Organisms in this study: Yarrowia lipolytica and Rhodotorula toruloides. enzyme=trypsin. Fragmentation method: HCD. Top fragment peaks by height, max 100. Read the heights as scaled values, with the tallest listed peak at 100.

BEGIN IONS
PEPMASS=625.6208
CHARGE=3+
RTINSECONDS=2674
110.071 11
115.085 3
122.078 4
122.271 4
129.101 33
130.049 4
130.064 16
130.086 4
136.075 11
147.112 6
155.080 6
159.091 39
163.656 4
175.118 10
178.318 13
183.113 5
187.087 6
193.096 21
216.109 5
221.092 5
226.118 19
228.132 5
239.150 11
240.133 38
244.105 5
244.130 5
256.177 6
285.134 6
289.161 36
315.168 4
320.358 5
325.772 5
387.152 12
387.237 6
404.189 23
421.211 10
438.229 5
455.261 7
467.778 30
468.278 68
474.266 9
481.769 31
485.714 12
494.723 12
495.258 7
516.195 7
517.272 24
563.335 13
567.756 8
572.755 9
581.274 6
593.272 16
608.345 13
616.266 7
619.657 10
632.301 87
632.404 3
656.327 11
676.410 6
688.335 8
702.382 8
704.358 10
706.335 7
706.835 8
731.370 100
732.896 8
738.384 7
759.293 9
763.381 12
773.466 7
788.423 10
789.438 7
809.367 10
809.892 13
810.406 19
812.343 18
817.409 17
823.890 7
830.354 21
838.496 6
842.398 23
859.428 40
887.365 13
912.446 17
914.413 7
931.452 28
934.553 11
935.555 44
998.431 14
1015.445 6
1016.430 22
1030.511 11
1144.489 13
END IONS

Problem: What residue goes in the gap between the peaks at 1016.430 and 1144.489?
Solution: For a gap of 128.059, the match is glutamine (Q), with residue mass 128.059.

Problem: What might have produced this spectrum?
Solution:
- EKPSSDEGWQVDIDNR (confidence 99%)

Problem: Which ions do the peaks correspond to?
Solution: y1 at 175.118 | y2 at 289.161 | y3 at 404.189 | y4 at 517.272 | y5 at 632.301 | y6 at 731.370 | y7 at 859.428 | y14^2 at 809.367 | b8 at 830.354 | b9 at 1016.430 | b10 at 1144.489 | b10^2 at 572.755 | y7-NH3 at 842.398 | y7-H2O^2 at 421.211 | b2-H2O at 240.133 | b8-H2O at 812.343 | b9-H2O at 998.431 | internal PSSD at 387.152 | internal PSSDE at 516.195 | W immonium at 159.091